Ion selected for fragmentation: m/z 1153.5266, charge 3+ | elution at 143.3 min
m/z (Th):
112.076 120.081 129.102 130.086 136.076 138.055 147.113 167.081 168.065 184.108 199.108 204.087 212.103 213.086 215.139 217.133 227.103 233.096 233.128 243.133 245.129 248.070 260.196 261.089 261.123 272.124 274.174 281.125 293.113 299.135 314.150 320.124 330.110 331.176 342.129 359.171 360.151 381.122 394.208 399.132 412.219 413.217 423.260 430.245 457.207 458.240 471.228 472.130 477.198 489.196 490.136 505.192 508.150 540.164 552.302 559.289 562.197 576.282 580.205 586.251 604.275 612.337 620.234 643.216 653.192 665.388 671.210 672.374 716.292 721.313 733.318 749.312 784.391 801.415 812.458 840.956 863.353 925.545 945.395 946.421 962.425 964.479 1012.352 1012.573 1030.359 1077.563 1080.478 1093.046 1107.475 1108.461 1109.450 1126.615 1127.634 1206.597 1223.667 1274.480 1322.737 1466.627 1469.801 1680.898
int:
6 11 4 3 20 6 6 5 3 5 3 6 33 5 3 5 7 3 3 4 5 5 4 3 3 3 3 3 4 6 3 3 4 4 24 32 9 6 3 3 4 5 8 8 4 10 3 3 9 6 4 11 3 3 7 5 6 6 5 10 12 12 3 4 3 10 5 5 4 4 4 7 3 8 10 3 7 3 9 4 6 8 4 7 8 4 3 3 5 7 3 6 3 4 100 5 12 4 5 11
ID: EMSC(cam)YPDFPFPEDYPNFVPNSLFLEYLK
ID confidence: near certain
Modifications: carbamidomethylation on C4; Chemical formula: C164H224N32O47S2; Theoretical neutral mass: 3457.5563 Da; Precursor error: +0.5 ppm; Source protein: Flavin-containing monooxygenase 1 (Fmo1, P50285); Location: 65-92; Species: Mus musculus; Precursor neutral mass: 3457.558 Da; Order taken from the database: E1-M2, S3-C4, P6-F8, P9-F10, P11-Y14, P15-N16
Ions assigned:
120.081 imm. F
129.102 y1-18
130.086 y1-17
136.076 imm. Y
147.113 y1
233.096 a2
260.196 y2
261.089 b2
281.125 internal PNS-18
299.135 internal PNS
320.124 a3
330.110 b3-18
342.129 internal PED
359.171 internal PNF
412.219 internal PNSL
423.260 y3
457.207 internal PDFP
458.240 internal PNFV
489.196 internal FPED
505.192 internal PEDY
508.150 b4
552.302 y4
559.289 internal PNSLF
586.251 internal PFPED
604.275 internal PDFPF
612.337 y10^2
665.388 y5
671.210 b5
672.374 internal PNSLFL
716.292 internal PEDYPN
749.312 internal PFPEDY
812.458 y6
840.956 y14^2
925.545 y7
1012.352 b8-18
1012.573 y8
1030.359 b8
1093.046 y18^2
1126.615 y9
1206.597 y20-17^2
1223.667 y10
1274.480 b10
1322.737 y11
1469.801 y12
1680.898 y14

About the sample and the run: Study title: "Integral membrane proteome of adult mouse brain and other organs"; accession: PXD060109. Sample from Mus musculus. Proteolysis was carried out with trypsin.